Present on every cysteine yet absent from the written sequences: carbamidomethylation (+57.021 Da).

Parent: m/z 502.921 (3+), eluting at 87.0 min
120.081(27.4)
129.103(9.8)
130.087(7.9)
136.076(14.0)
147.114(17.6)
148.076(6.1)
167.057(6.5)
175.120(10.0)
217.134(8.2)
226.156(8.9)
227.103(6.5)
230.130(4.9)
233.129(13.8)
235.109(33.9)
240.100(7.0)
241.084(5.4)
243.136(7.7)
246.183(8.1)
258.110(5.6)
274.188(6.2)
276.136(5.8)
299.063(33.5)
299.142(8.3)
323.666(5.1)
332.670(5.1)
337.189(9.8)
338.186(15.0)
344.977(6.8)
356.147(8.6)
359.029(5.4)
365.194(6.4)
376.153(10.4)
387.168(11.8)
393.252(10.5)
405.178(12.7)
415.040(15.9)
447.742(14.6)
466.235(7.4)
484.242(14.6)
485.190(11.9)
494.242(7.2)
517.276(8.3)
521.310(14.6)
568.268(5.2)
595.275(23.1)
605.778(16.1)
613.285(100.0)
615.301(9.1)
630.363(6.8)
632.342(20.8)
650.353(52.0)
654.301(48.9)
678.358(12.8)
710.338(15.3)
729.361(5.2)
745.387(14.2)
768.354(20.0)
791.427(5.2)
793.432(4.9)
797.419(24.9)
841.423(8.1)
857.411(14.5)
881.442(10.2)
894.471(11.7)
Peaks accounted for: b5 at 613.285 | y5 at 650.353 | immonium F at 120.081 | y6 at 797.419 | b5-H2O at 595.275 | y5-H2O at 632.342 | y1 at 147.114 | b6 at 710.338 | y4 at 521.310 | y7(2+) at 447.742 | b4 at 484.242 | b7 at 857.411 | internal-FEQ at 405.178 | internal-PEEE at 485.190 | internal-FEQ-H2O at 387.168 | y7 at 894.471 | y3 at 393.252 | y1-H2O at 129.103 | b3-H2O at 337.189 | b2 at 226.156 | internal-PEE at 356.147 | y2 at 246.183 | y1-NH3 at 130.087 | b4-H2O at 466.235 | internal-EQ-H2O at 240.100 | internal-PE at 227.103 | internal-QF at 276.136 | internal-EQ at 258.110 | y9-NH3(2+) at 568.268
Leading candidate: KPEEEPFEQFVK (99%)
Molecular formula: C70H103N15O22; Calculated mass: 1505.7402 Da; Share of listed intensity explained: 55%; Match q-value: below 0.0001; Species: Caenorhabditis elegans; Measured neutral mass: 1505.741 Da; Order not shown by the fragments: K1-P2

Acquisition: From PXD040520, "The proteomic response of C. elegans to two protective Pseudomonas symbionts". The specimen is from Caenorhabditis elegans. Recorded for this sample: material: whole body; genotype: wild type; treatment: Escherichia coli OP50 (control); time: 12 h post L4 (young adult); medium: peptone-free medium plates. The digest was prepared with trypsin. Setup: Orbitrap Fusion Lumos, HCD.